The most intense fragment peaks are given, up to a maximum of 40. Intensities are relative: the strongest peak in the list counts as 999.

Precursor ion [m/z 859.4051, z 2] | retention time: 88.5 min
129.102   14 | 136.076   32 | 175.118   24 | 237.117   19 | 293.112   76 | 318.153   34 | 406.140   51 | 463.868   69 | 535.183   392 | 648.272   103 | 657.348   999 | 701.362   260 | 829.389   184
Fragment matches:
y1 +R 175.12
y5 657.35
y7 +GD 829.39
b3 +(-17.03)-QMY 406.14
b4 +E 535.18
b5 +L 648.27
YE internal 293.11
immonium Y 136.08
Proposed peptides:
  (-17.03)-QMYELAVAGDPWAQR (90%)
Mods: cyclisation to pyroglutamate on the N-terminus
Bond coverage: 6 of 14
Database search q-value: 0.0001
Source protein: AIG1-type G domain-containing protein (CHLRE_17g734300v5, A0A2K3CR90)
Organism: Chlamydomonas reinhardtii
Neutral mass: 1716.796 Da

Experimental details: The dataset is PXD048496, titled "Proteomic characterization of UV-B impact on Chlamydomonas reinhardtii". The sample was sourced from Chlamydomonas reinhardtii. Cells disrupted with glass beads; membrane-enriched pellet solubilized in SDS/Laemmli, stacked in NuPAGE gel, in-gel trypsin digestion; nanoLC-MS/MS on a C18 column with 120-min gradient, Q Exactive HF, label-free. Recorded for this sample: material: cells, membrane-enriched pellet; treatment: UV-B; time: 16 h; medium: High Salt Medium. The peptides result from digestion with trypsin. Mass spectrometer used: Q Exactive HF.